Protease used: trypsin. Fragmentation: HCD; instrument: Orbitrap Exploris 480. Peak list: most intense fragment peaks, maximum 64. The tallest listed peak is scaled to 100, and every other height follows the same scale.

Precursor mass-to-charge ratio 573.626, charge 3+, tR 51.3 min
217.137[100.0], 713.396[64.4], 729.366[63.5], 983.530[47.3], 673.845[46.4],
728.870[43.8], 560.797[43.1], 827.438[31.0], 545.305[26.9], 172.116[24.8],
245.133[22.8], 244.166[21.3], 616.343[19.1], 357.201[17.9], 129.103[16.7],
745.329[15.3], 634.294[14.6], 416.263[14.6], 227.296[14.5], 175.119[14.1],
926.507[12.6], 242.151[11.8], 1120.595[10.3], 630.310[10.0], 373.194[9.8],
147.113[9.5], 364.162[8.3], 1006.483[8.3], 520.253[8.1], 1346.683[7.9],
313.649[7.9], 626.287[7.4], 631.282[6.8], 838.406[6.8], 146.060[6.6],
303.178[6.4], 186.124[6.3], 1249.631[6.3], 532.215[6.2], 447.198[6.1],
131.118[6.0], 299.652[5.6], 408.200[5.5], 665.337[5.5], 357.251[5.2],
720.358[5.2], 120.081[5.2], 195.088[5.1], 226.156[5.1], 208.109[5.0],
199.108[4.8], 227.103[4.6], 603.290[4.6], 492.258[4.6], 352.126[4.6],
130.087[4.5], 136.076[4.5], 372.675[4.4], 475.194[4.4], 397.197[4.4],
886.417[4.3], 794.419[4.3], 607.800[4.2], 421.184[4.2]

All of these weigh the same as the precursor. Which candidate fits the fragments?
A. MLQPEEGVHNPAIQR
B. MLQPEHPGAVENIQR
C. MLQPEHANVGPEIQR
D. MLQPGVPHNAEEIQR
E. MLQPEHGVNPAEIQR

Option E, MLQPEHGVNPAEIQR.

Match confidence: 0.99
Peak labels:
ion	m/z
a2	217.14
y6	713.40
y13-17^2+	729.37
y9	983.53
y12^2+	673.85
y13-18^2+	728.87
y10^2+	560.80
y7	827.44
y4	545.31
b2	245.13
y5	616.34
y6^2+	357.20
int PEHGVN	634.29
y3	416.26
y1	175.12
y8	926.51
int LQ	242.15
y10	1120.60
b3	373.19
int PEH	364.16
b9	1006.48
int PEHGV	520.25
y12	1346.68
y2	303.18
y11	1249.63
int HGVN	408.20
y12-17^2+	665.34
int HG	195.09
int PE-28	199.11
int PE	227.10
y14^2+	794.42
int PEHG	421.18